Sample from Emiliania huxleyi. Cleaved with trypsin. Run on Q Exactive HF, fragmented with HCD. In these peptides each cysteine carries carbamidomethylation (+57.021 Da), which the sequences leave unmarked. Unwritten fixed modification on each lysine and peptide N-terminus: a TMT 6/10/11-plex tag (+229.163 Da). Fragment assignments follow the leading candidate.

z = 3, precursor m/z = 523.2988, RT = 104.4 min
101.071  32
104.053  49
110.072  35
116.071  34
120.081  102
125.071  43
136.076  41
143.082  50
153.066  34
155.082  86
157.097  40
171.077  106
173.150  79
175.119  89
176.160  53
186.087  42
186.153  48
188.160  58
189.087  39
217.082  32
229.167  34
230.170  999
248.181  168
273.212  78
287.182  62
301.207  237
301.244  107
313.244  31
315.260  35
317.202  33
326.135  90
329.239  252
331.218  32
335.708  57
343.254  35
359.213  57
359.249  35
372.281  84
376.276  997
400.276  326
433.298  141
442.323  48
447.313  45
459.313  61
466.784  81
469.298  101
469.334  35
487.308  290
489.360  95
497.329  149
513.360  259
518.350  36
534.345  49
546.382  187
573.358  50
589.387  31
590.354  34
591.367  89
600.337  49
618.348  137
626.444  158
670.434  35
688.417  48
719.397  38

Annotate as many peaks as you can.
376.276: y1 +K | 489.360: y2 +L | 546.382: y3 +G | 301.207: b1 +A | 400.276: b2 +V | 487.308: b3 +S | 618.348: b4 +M | 719.397: b5 +T | 359.249: y1-NH3 | 469.298: b3-H2O | 600.337: b4-H2O | 273.212: a1 | 372.281: a2 | 459.313: a3 | 590.354: a4 | 104.053: Imm-M | 230.170: intact tag

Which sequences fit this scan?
{"AVSMTSTDGLK": "99%"}

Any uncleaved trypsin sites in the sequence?
There are none.

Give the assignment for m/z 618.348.
m/z 618.348 is assigned as b4, that is, the first 4 residues (AVSM), charge 1+.